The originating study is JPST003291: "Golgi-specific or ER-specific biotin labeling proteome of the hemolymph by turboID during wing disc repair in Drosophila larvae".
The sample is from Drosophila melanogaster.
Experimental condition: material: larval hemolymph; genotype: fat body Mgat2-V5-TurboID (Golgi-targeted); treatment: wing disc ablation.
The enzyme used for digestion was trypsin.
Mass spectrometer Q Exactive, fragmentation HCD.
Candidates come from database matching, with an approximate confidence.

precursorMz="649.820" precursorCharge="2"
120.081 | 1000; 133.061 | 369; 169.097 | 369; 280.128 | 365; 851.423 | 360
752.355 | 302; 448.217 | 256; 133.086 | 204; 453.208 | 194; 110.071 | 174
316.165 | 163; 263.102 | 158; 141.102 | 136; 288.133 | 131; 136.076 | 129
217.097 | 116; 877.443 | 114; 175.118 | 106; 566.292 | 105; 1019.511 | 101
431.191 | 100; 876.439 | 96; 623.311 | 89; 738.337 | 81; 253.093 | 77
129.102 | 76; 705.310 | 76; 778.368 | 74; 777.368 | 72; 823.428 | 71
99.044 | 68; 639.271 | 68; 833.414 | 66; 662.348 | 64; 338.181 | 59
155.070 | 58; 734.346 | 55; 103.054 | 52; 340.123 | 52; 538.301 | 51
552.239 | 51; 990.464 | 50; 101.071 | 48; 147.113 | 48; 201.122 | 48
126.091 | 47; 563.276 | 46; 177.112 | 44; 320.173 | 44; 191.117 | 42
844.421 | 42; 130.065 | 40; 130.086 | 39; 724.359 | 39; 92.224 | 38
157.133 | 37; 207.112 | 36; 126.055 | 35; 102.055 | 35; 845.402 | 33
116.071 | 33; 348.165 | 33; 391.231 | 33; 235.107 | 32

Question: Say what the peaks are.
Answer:
102.055 → Imm-E
110.071 → Imm-H
120.081 → Imm-F
133.061 → y1
141.102 → int(PA-CO)
169.097 → int(PA)
201.122 → b2
253.093 → int(HD)
263.102 → y2-NH3
280.128 → y2
316.165 → int(PAF)
320.173 → b3-H2O
338.181 → b3
340.123 → int(SHD)
431.191 → y4-NH3
448.217 → y4
453.208 → b4
538.301 → a5
566.292 → b5
623.311 → b6
724.359 → a7
734.346 → b7-H2O
752.355 → b7
823.428 → a8
833.414 → b8-H2O
851.423 → b8
1019.511 → b10

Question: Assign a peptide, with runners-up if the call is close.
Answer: LSHDLGEVPAFN, 0.99

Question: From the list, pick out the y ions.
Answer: y1, y2 and y4.

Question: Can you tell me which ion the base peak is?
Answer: At m/z 120.081: Imm-F, corresponding to the immonium ion of phenylalanine.

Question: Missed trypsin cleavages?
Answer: None.